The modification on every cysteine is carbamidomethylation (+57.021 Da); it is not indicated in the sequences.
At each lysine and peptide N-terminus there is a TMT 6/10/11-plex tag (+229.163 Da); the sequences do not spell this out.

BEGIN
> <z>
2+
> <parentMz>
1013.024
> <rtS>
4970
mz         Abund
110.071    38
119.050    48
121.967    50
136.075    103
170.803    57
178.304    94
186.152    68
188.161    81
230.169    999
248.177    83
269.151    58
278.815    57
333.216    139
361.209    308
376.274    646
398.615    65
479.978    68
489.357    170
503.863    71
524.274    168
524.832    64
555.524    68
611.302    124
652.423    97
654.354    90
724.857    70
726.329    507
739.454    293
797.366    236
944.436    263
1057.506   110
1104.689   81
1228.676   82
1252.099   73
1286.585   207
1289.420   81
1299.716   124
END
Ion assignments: [(376.274, "y1 +K"), (489.357, "y2 +L"), (652.423, "y3 +Y"), (739.454, "y4 +S"), (1228.676, "y8"), (1299.716, "y9 +A"), (361.209, "b1 +M"), (524.274, "b2 +Y"), (611.302, "b3 +S"), (726.329, "b4 +D"), (797.366, "b5 +A"), (944.436, "b6 +F"), (1057.506, "b7 +L"), (1286.585, "b9 +ND"), (333.216, "a1"), (136.075, "imm. Y"), (230.169, "whole tag")]
Putative peptide: MYSDAFLNDSYLK
Reliability: confident
Modified residues: only the fixed ones
Calculated mass: 2024.0331 Da
Bond coverage: 11 of 12
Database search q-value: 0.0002
Precursor neutral mass: 2024.033 Da
Order not shown by the fragments: N8-D9

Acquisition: Species listed for the study: Homo sapiens and Mus musculus. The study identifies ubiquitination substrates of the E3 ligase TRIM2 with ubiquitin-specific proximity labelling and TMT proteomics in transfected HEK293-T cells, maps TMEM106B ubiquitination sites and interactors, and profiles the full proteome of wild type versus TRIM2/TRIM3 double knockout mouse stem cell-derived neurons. Experimental condition: method: TMT isobaric labelling, high pH reversed-phase fractionation, nanoLC-MS/MS DDA; fraction: fraction 3. Proteolysis was carried out with trypsin. Spectra were acquired by HCD fragmentation.